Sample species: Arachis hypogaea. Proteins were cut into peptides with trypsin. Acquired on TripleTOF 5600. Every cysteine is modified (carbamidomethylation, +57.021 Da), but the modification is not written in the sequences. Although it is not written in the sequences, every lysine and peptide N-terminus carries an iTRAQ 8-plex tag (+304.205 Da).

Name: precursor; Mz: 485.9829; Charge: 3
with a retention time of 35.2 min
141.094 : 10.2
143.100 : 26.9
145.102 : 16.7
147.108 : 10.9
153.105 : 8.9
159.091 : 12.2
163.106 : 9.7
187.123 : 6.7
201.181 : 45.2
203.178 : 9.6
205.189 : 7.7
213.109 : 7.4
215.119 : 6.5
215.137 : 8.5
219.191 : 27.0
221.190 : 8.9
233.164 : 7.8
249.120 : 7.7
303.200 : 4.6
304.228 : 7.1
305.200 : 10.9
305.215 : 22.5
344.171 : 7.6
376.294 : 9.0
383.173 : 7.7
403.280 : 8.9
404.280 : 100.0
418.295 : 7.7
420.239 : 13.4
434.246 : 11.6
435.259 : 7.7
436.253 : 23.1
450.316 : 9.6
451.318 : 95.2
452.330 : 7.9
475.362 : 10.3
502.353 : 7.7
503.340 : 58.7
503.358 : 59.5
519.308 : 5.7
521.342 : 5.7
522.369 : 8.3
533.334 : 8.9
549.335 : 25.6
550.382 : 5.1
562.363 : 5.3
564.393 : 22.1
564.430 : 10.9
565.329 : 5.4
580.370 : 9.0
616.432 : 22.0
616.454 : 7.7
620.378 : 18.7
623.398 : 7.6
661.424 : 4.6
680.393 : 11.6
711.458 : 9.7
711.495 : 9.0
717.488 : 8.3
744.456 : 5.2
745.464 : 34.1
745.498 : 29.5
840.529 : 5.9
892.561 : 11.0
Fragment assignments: {"y1+": 451.318, "y2+": 564.393, "y3+": 711.458, "y4+": 840.529, "b1+": 404.280, "b2+": 503.358, "b3+": 616.432, "b4+": 745.464, "b5+": 892.561, "a2+": 475.362, "tag ion": 305.215}
Proposed sequence: VVIEFIK, low; VVIEFLK, low
Precursor neutral mass: 1454.927 Da